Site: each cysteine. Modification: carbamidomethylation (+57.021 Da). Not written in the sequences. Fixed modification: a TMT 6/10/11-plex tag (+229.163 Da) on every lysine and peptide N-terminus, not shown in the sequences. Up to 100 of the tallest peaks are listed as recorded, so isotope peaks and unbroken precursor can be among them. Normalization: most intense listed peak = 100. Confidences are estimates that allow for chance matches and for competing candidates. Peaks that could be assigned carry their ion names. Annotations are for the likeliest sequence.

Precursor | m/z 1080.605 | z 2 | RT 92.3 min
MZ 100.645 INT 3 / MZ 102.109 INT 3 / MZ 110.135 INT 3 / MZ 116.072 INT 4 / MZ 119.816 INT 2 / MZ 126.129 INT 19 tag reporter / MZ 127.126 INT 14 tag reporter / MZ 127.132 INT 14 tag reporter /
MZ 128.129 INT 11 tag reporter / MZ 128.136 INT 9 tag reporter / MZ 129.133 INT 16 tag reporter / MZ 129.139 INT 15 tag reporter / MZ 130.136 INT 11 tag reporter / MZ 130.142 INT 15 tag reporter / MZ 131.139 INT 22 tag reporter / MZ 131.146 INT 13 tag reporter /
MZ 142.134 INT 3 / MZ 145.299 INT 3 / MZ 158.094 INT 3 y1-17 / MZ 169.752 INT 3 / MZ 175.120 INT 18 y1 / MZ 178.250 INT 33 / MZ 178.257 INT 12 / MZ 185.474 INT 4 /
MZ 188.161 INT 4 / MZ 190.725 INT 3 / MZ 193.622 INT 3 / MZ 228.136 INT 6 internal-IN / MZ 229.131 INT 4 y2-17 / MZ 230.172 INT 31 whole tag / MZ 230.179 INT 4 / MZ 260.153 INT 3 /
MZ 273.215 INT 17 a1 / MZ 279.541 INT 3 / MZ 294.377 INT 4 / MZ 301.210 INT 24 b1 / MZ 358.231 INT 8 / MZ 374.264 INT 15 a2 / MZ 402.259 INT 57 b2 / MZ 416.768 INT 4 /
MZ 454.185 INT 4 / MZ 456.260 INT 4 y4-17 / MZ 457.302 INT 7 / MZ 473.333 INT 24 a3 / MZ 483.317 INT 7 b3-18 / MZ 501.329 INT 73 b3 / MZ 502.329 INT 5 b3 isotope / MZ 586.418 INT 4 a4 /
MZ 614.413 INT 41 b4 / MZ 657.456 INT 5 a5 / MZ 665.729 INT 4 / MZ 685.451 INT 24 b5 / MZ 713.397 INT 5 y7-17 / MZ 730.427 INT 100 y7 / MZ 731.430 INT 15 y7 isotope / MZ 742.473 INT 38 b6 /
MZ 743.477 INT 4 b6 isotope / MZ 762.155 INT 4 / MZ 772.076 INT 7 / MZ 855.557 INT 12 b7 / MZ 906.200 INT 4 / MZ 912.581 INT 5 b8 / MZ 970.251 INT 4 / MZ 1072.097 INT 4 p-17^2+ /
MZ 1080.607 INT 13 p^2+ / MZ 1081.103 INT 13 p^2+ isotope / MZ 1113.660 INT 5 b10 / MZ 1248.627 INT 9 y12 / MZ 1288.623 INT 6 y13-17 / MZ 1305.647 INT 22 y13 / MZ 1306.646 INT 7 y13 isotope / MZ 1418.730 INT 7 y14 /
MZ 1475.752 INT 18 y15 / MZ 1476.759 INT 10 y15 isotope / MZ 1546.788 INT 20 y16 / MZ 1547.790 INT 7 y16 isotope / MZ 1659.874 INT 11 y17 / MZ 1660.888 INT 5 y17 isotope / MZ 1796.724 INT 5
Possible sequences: {"ATVIAGIGSNTTDGSINLAR": 0.99}
Modified residues: only the fixed ones
Share of listed intensity explained: 85%
Bond coverage: 11 of 19
From protein: 4-hydroxy-tetrahydrodipicolinate synthase (dapA, B8FQY8)
Organism: Desulfitobacterium hafniense

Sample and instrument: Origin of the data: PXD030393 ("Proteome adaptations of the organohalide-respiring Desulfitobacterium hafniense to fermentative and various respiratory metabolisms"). The sample originates from Desulfitobacterium hafniense DCB-2. Peptides were produced with trypsin as the protease. Mass spectrometer: Orbitrap Fusion Lumos. Fragmentation method: HCD.